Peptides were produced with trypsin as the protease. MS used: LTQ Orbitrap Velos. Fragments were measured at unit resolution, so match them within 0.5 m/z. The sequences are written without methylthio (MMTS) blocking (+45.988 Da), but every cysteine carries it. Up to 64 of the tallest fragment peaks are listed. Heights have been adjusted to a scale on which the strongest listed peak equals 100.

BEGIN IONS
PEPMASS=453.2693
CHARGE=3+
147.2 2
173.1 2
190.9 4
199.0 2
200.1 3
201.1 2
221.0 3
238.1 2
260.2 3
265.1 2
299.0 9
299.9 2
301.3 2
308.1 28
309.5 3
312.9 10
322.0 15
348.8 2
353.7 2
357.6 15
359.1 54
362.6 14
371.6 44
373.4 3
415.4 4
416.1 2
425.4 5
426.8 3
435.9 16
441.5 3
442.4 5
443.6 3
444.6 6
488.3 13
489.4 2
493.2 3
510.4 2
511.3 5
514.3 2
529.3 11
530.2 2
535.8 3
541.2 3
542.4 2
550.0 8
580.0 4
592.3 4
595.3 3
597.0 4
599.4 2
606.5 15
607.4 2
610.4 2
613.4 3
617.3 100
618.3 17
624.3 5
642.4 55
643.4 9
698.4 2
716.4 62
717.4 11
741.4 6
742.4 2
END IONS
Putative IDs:
#1 AKLESLVEDLIK	99%
Mods: none; Chemical formula: C61H108N14O20; Error: -0.3 ppm; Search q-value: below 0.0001; Residues the ladder does not order: A1-K2, L3-S5, D9-L10
Fragment ions:
y5 617.3
y6 716.4
b6 642.4
y6^2+ 359.1
b7^2+ 371.6
y5 M+1 618.3
b8^2+ 435.9
b11^2+ 606.5
b6^2+ 322.0
y4 488.3
y6 M+1 717.4
b5 529.3
b6-18^2+ 312.9
b6 M+1 643.4
b10^2+ 550.0
b7 741.4
b6-18 624.3
b5-18 511.3
y7^2+ 415.4
y10^2+ 580.0
y2 260.2
b2 200.1
b7 M+1 742.4
y1 147.2
b5 M+1 530.2
y4 M+1 489.4